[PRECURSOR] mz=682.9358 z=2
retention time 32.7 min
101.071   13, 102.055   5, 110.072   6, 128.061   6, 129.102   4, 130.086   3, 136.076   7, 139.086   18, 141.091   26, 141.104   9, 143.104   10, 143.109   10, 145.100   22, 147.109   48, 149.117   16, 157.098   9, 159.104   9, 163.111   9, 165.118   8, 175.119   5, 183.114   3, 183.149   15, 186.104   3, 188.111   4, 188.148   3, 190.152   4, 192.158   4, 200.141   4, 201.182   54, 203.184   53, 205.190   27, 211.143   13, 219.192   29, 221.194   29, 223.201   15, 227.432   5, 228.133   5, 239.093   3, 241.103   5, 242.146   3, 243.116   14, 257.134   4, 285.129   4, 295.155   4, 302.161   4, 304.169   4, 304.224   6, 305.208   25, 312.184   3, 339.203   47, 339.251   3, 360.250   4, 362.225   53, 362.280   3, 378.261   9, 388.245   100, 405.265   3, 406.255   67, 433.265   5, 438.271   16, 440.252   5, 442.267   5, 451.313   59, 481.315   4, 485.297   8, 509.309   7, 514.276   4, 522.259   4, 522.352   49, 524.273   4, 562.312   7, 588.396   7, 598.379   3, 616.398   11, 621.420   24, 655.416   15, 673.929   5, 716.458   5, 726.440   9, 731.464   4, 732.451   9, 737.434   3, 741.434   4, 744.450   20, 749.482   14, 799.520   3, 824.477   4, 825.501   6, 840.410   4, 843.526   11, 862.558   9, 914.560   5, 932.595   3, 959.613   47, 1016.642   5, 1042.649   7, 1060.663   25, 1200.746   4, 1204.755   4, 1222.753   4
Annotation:
m/z 451.313: y1+
m/z 522.352: y2+
m/z 621.420: y3+
m/z 749.482: y4+
m/z 862.558: y5+
m/z 959.613: y6+
m/z 406.255: b1+
m/z 616.398: b3+
m/z 744.450: b4+
m/z 843.526: b5+
m/z 914.560: b6+
m/z 731.464: y4-H2O+
m/z 732.451: y4-NH3+
m/z 485.297: b2-H2O+
m/z 598.379: b3-H2O+
m/z 726.440: b4-H2O+
m/z 825.501: b5-H2O+
m/z 378.261: a1+
m/z 588.396: a3+
m/z 716.458: a4+
m/z 673.929: precursor-H2O++
m/z 339.203: internal PLQ
m/z 438.271: internal PLQV
m/z 509.309: internal PLQVA
m/z 101.071: Q immonium
Likeliest peptide: [+304.2054]-TPLQVAK[+304.2054]
Confidence: almost certain
PTMs: an iTRAQ 8-plex tag on the N-terminus and an iTRAQ 8-plex tag on K7; Precursor error: -5.7 ppm; Observed mass: 1363.857 Da; Order taken from the database: none

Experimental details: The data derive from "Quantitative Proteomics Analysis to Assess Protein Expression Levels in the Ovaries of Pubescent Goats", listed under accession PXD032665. Species: Capra hircus. The sample: strain: Anhui white goat; material: ovary; itraq mix: prepubertal and pubertal ovaries. The protein sample was treated with trypsin for digestion. Instrument used: Q Exactive HF.